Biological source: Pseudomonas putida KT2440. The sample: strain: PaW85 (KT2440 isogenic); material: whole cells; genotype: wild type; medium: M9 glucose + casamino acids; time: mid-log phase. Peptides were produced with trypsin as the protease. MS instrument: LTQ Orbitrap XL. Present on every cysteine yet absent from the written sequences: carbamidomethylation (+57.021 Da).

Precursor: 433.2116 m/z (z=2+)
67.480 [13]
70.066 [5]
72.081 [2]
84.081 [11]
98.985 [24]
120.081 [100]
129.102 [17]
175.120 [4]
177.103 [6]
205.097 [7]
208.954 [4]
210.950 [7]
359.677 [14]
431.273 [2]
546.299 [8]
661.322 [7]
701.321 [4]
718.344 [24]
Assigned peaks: y3 +RQK (431.273); y4 +D (546.299); y5 +D (661.322); y6 +G (718.344); y6(2+) (359.677); b2 +FG (205.097); y1-H2O (129.102); y6-NH3 (701.321); a2 (177.103); immonium K-NH3 (84.081); immonium F (120.081)
Candidate peptides: {"FGDDRQK": 0.99}
Modified residues: none
Elemental formula: C36H56N12O13
Error: -0.4 ppm
Intensity explained: 77%
Taxon: Pseudomonas putida
Observed mass: 864.409 Da
Order taken from the database: R5-K7